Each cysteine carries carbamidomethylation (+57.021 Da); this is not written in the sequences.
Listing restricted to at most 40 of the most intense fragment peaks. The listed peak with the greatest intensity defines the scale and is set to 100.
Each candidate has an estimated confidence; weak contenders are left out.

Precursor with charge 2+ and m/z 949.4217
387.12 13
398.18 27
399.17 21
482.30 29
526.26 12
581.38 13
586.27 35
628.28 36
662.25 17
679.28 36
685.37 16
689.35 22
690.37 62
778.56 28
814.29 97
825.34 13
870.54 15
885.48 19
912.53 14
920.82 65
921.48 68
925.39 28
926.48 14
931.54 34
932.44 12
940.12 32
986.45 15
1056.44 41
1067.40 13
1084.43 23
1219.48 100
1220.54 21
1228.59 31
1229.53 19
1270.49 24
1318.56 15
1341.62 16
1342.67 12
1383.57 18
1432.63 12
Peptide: ASFCNVYLEWIQHCA
Confidence in the match: 0.99
Other possibilities: none
Mods: only the fixed ones; Molecular formula: C85H120N22O24S2; Calculated mass: 1896.8287 Da; Mass error: +0.1 ppm; Share of listed intensity explained: 50%; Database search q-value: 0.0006; Observed mass: 1896.829 Da; Order taken from the database: A1-S2, F3-C4, L8-E9, H13-A15
Peaks accounted for:
  387.12 y3
  628.28 y5
  662.25 b6-NH3
  679.28 b6
  814.29 y6
  825.34 b7-NH3 or b13^2
  870.54 y13^2
  925.39 y7-H2O
  926.48 y7-H2O M+1
  940.12 precursor-H2O^2
  1056.44 y8
  1067.40 b9-NH3
  1084.43 b9
  1219.48 y9
  1220.54 y9 M+1
  1270.49 b10
  1318.56 y10
  1383.57 b11
  1432.63 y11

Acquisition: Sample details: run type: standard; material: synthetic tryptic peptide pool. Spectra were acquired by CID fragmentation; the instrument was Orbitrap Fusion ETD. Fragment m/z values are accurate only to about 0.5. Material: synthetic peptides.